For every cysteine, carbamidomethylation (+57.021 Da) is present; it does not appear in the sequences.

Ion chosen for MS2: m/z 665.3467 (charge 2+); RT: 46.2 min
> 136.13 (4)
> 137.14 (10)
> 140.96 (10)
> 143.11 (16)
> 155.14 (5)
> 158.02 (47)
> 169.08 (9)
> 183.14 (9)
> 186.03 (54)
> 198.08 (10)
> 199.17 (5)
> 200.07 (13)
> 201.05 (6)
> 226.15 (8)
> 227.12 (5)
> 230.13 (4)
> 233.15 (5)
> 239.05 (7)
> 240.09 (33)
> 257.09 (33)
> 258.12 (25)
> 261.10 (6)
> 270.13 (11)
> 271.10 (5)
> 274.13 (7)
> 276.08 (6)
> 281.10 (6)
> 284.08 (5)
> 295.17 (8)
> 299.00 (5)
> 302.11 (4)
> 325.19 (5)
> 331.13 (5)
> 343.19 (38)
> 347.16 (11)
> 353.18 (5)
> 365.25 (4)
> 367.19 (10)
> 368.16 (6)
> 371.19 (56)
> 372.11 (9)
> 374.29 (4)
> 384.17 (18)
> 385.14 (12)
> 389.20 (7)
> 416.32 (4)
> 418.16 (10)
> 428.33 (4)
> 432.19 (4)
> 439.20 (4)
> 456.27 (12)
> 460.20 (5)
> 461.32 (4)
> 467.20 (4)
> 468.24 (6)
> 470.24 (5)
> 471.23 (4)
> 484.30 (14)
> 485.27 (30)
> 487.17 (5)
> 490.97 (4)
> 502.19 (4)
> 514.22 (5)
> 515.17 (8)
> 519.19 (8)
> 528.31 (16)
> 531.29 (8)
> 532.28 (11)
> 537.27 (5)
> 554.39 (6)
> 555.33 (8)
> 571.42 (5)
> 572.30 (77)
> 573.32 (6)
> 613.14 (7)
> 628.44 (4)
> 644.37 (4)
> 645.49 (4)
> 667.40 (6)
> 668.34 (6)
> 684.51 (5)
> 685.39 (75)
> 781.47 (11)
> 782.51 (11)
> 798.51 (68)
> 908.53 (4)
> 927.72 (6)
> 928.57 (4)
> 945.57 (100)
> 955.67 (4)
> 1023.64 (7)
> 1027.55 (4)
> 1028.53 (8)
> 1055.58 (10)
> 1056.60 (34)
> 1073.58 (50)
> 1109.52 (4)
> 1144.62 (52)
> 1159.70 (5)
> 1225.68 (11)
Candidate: NAAQFLLSTNDK(+8.01), probability 0.99
Formula: C51[13C]6H92N14[15N]2O20; Error: -2.1 ppm; Bonds covered: 10 of 11; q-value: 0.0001; Taxon: Homo sapiens; Observed mass: 1328.679 Da; Order not shown by the fragments: N1-A2
Ion assignments: y(1)-18 (137.14); y(1) (155.14); a(2) (158.02); b(2)-17 (169.08); b(2) (186.03); b(3)-18 (239.05); b(3)-17 (240.09); b(3) (257.09); y(2) (270.13); y(6)^2 (343.19); b(4)-18 or y(3)-17 (367.19); y(3) (384.17); y(4)-18 (467.20); y(4)-17 (468.24); y(4) (485.27); b(5)-18 (514.22); b(5)-17 (515.17); y(9)-18^2 (528.31); b(5) (532.28); y(9)^2 (537.27); y(5)-17 (555.33); y(5) (572.30); y(5)+i (573.32); b(6) (645.49); y(6)-18 (667.40); y(6) (685.39); y(7)-17 (781.47); y(7) (798.51); y(8) (945.57); y(9)-18 (1055.58); y(9)-17 (1056.60); y(9) (1073.58); y(10) (1144.62)

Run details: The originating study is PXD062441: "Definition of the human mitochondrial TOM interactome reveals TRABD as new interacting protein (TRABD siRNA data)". The analysed material came from Homo sapiens. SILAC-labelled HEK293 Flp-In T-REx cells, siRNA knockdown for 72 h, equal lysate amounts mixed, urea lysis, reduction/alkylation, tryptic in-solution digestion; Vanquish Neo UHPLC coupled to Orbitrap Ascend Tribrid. Recorded for this sample: strain: HEK293 Flp-In T-REx; material: whole cell lysate; medium: SILAC DMEM high glucose with 10% dialyzed FBS; time: 72 h after siRNA transfection; silac mix: TRABD siRNA versus non-targeting siRNA. The digesting enzyme was trypsin. Spectra were acquired by HCD fragmentation; the instrument was Orbitrap Ascend. MS2 resolution: low (0.5 m/z tolerance).